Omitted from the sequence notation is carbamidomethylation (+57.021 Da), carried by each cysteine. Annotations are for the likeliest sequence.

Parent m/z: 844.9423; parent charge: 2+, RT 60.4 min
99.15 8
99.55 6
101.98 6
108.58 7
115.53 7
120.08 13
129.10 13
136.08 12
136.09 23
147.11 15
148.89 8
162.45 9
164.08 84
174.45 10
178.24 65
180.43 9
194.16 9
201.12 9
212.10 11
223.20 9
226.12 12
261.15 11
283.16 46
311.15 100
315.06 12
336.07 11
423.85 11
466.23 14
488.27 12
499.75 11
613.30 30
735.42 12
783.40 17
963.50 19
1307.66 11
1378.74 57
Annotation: 147.11 is y1 +K | 466.23 is y4 +GFD | 613.30 is y5 +F | 783.40 is y7 +GI | 1378.74 is y13 | 164.08 is b1 +(+26.02)-H | 311.15 is b2 +F | 963.50 is b9 | 129.10 is y1-H2O | 136.09 is a1 | 283.16 is a2 | 201.12 is internal SL | 212.10 is internal PN | 120.08 is Imm-F
Best hit: (+26.02)-HFPNSLLAGIFGFDK (confidence 85%)
Monoisotopic mass: 1687.8722 Da
Intensity explained: 63%

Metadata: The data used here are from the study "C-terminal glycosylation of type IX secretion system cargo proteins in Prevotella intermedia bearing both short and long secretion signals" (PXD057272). The sample under study is from Prevotella intermedia ATCC 25611 = DSM 20706. Experimental condition: strain: ATCC 25611; medium: brain-heart infusion and tryptic soy broth with hemin, vitamin K and cysteine; time: 24 h growth. Enzymatic digestion was performed using trypsin. Spectra were acquired on Orbitrap Fusion Lumos.